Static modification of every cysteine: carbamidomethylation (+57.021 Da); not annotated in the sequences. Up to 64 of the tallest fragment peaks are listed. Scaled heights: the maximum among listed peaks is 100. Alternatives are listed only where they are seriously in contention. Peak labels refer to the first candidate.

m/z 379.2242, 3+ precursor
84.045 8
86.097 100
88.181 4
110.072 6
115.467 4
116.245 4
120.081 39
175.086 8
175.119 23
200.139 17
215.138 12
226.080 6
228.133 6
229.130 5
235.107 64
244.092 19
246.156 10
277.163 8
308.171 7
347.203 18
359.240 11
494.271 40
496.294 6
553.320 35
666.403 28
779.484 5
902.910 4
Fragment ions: 175.119 y1 +R, 246.156 y2 +A, 359.240 y3 +L, 496.294 y4 +H, 553.320 y5 +G, 277.163 y5++, 666.403 y6 +L, 779.484 y7 +L, 229.130 y2-NH3, 215.138 a2, 200.139 int. NL-CO, 226.080 int. EN-H2O, 228.133 int. NL, 244.092 int. EN, 308.171 int. LGH, 84.045 imm(E-H2O), 86.097 imm(L/I), 110.072 imm(H)
Top candidate: IENLLGHLAR
Confidence: confident
Mods: none
Calculated monoisotopic mass: 1134.6509 Da
Precursor mass error: -0.2 ppm
Explained intensity: 63%
Bonds covered: 7 of 9
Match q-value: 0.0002
Protein: Plasma membrane ATPase (ASPBRDRAFT_131155, A0A1L9UCL1)
Protein's organism: Aspergillus brasiliensis
Neutral mass: 1134.651 Da
Order not fixed by the main ion series: I1-N3

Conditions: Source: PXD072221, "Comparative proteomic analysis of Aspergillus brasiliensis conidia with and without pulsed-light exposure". This one is from Aspergillus brasiliensis CBS 101740. Conditions of this sample: strain: CBS 101740; material: conidia; treatment: untreated control; dose: 0 J/cm2. Protease used: trypsin. Mass spectrometer: Q Exactive HF.